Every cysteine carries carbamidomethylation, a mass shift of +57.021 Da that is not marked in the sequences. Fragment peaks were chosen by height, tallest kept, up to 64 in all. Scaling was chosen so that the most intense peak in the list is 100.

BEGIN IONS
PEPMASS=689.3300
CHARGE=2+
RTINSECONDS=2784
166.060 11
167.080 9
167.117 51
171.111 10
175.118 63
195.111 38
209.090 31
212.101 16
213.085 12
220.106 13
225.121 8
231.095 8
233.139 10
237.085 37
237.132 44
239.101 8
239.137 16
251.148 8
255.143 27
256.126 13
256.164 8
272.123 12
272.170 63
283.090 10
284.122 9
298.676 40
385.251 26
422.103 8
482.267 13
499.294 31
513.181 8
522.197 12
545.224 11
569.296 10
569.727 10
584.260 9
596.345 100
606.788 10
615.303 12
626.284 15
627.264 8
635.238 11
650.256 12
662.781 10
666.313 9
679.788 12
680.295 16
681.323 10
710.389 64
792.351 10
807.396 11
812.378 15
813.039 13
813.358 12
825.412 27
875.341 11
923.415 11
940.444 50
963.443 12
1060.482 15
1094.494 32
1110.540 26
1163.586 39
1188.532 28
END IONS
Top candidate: (+43.01)-Q(+0.98)HKDDNPNLPR [confident, 98%]
Modified residues: carbamylation on the N-terminus and deamidation on Q1
Monoisotopic mass: 1376.6433 Da
Matched intensity: 42%
Protein: Albumin (ALB, P02768)
Taxon: Homo sapiens
Neutral mass: 1376.645 Da
Order not shown by the fragments: Q1-K3
Explained peaks: 175.118 (y1) | 212.101 (int(NP)) | 255.143 (y2-NH3) | 272.170 (y2) | 298.676 (y5(2+)) | 385.251 (y3) | 482.267 (y4-NH3) | 499.294 (y4) | 545.224 (b9-NH3(2+)) | 596.345 (y5) | 710.389 (y6) | 807.396 (y7-H2O) | 825.412 (y7) | 923.415 (y8-NH3) | 940.444 (y8)

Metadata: Organism(s): Homo sapiens. Recorded for this sample: material: monocyte culture supernatant (secretome); method: SDS-PAGE in-gel digest, nanoLC-MS/MS Q Exactive HCD, label-free. Fragmented using HCD.